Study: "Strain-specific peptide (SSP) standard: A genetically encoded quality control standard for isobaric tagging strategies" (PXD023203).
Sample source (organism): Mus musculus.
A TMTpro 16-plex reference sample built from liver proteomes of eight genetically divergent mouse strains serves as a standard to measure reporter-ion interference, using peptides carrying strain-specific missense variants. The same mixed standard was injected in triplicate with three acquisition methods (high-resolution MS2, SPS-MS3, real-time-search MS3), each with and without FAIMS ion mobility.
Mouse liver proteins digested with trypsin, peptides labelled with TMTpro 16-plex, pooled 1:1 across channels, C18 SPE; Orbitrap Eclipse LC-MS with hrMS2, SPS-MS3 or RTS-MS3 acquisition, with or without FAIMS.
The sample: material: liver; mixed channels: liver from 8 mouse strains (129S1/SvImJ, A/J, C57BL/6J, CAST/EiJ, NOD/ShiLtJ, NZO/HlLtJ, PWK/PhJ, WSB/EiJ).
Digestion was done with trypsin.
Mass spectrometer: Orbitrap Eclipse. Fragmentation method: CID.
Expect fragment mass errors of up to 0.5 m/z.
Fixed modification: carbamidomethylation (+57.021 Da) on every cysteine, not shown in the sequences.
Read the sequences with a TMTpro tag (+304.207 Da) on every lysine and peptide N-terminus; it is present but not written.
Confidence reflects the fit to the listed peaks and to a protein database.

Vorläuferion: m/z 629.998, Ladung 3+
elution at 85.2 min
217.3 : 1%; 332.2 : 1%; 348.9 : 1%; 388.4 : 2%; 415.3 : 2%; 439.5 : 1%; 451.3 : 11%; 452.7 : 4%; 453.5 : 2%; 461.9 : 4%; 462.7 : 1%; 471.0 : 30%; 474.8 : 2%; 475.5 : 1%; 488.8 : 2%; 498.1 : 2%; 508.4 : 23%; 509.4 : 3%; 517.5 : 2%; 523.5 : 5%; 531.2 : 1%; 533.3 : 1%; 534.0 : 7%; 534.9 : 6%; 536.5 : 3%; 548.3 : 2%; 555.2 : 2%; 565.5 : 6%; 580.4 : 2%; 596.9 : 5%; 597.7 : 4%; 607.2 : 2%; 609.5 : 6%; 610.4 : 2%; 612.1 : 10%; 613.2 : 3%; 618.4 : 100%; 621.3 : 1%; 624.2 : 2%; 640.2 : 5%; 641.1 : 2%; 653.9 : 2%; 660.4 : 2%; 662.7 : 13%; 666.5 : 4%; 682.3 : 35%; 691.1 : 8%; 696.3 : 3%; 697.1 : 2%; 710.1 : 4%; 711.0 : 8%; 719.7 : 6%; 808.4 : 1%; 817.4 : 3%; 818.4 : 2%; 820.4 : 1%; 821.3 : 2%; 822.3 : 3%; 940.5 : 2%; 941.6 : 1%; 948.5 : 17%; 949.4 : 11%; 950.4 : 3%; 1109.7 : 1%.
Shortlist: {"SDYFMPFSTGK": "very high"}
Elemental formula: C75[13C]14H132N14[15N]4O24S
Share of listed intensity explained: 43%
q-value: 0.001
Measured neutral mass: 1886.972 Da
Annotated peaks: 451.3 y(1), 461.9 y(6)-H2O 2+, 471.0 y(6) 2+, 474.8 b(5) 2+, 508.4 y(2), 509.4 y(2) isotope, 523.5 b(6) 2+, 536.5 y(7) 2+, 596.9 b(7) 2+, 609.5 y(3), 610.4 y(3) isotope, 682.3 b(9)-H2O 2+ or y(9)-H2O 2+, 691.1 b(9) 2+, 696.3 y(4), 817.4 b(4), 818.4 b(4) isotope, 948.5 b(5), 949.4 b(5) isotope